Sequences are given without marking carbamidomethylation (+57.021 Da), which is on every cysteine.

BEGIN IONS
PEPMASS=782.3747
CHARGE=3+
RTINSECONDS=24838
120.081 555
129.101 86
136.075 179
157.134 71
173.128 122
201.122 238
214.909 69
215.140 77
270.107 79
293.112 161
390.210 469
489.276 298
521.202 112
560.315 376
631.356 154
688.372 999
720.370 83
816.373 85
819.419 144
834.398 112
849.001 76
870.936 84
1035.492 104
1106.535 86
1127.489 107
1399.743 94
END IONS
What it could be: {"SGDNFSLLYELADTMGAAVGASR": "90%"}
Chemical formula: C100H157N27O36S
Theoretical neutral mass: 2344.1005 Da
Error: +0.7 ppm
Matched intensity: 82%
Bonds covered: 10 of 22
Protein match: Electron transfer flavoprotein subunit alpha (TRIADDRAFT_63743, B3RRS3)
Precursor neutral mass: 2344.102 Da
Order taken from the database: S1-F5, S6-L8, Y9-L11, D13-T14, G20-R23
Peak assignments:
| m/z | ion |
|---|---|
| 688.372 | y8 |
| 120.081 | immonium F |
| 390.210 | y4 |
| 560.315 | y6 |
| 489.276 | y5 |
| 201.122 | internal SL |
| 136.075 | immonium Y |
| 293.112 | internal YE |
| 631.356 | y7 |
| 819.419 | y9 |
| 173.128 | internal SL-CO |
| 521.202 | b5 |
| 834.398 | b8 |
| 1035.492 | y11 |
| 1106.535 | y12 |

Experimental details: In terms of species, the sample is from Trichoplax sp. H2. Sample details: material: whole animals. enzyme=trypsin. Fragment spectra were generated by HCD and measured on Q Exactive.